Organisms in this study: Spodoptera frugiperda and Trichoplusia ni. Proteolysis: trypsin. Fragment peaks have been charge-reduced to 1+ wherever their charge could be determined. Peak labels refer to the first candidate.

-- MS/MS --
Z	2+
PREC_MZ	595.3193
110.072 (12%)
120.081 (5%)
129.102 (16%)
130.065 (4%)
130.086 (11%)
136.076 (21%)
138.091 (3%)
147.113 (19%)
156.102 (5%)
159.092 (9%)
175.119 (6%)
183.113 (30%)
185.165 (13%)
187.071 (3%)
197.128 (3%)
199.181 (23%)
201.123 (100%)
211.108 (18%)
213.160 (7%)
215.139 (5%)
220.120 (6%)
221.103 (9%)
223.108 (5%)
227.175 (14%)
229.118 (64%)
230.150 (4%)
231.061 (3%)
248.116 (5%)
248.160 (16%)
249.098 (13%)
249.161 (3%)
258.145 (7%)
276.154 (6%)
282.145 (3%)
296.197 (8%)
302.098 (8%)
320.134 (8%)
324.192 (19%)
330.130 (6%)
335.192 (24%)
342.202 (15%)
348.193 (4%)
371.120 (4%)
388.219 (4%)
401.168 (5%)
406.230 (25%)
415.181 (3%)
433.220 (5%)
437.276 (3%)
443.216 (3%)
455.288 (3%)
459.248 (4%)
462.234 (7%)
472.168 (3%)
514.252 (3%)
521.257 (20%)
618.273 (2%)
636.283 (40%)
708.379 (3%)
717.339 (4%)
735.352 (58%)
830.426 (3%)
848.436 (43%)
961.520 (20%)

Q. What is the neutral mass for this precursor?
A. From (m/z − 1.00728) × 2 we get 1188.624 Da.

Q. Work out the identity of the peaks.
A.
- y1-H2O, 129.102
- y1-NH3, 130.086
- y1, 147.113
- int. VI-CO, 185.165
- int. DA, 187.071
- int. IL-CO, 199.181
- a2, 201.123
- b2-H2O, 211.108
- int. VI, 213.160
- int. IL, 227.175
- b2, 229.118
- y2-H2O, 230.150
- int. DD, 231.061
- y2, 248.160
- int. DDA, 302.098
- b3-H2O, 324.192
- int. VDD, 330.130
- y3, 335.192
- b3, 342.202
- y4-H2O, 388.219
- int. VDDA, 401.168
- y4, 406.230
- b4-H2O, 437.276
- int. LVDD, 443.216
- b4, 455.288
- y5, 521.257
- y6-H2O, 618.273
- y6, 636.283
- y7-H2O, 717.339
- y7, 735.352
- y8-H2O, 830.426
- y8, 848.436
- y9, 961.520

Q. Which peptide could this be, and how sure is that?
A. EVILVDDASTK
Match probability: 99%